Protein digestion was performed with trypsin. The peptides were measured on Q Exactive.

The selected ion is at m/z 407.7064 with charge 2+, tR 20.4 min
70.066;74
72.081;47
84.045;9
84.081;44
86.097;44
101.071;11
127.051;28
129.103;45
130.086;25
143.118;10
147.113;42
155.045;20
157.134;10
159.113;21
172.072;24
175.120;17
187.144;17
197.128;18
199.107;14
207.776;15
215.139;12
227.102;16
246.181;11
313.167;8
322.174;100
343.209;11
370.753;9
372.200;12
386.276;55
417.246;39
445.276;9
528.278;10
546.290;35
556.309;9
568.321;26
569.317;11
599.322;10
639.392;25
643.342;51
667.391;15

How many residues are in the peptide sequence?
Residue count: 7.

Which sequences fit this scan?
GNPEIER (very strong)

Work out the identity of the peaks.
y1: 175.120
y3: 417.246
y4: 546.290
y5: 643.342
y5^2: 322.174
b2: 172.072
y4-H2O: 528.278
y5-H2O^2: 313.167
b2-NH3: 155.045
int PE-CO: 199.107
int PE: 227.102
Imm-P: 70.066
Imm-E-H2O: 84.045
Imm-L/I: 86.097

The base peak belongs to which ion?
For m/z 322.174, the assignment is y5^2: the last 5 residues (PEIER), charge 2+.